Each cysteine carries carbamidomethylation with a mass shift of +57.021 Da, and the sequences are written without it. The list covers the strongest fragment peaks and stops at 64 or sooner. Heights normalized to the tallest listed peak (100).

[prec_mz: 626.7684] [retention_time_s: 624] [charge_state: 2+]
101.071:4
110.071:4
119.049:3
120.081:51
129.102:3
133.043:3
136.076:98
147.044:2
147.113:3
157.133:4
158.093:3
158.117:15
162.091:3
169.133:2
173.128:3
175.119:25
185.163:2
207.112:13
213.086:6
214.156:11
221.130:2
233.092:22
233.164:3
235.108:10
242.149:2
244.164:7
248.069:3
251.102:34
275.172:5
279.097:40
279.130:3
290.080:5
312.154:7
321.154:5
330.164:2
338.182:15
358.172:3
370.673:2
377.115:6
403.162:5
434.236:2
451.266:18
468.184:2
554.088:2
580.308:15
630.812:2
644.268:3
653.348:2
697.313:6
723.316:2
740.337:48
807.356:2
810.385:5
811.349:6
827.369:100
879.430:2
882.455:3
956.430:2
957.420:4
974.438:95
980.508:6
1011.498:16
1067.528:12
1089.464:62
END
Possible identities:
1. YDFSCELYR - 0.99
Formula: C56H77N13O18S
Calculated monoisotopic mass: 1251.5230 Da
Explained intensity: 78%
Cleavages seen: 8 of 8
Neutral mass: 1251.522 Da
Order not fixed by the main ion series: none
Peak labels:
mz,ion
175.119,y1+
338.182,y2+
451.266,y3+
580.308,y4+
740.337,y5+
370.673,y5++
827.369,y6+
974.438,y7+
1089.464,y8+
279.097,b2+
158.093,y1-NH3+
321.154,y2-NH3+
434.236,y3-NH3+
723.316,y5-NH3+
956.430,y7-H2O+
957.420,y7-NH3+
251.102,a2+
207.112,internal-FS-CO
235.108,internal-FS
248.069,internal-SC
290.080,internal-CE
377.115,internal-SCE
403.162,internal-CEL
120.081,immonium F
133.043,immonium C(cam)
136.076,immonium Y

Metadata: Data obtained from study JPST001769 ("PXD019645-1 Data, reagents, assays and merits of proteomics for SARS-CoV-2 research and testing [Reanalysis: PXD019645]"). Proteolytic enzyme: trypsin. Analysis was carried out on Orbitrap Fusion Lumos.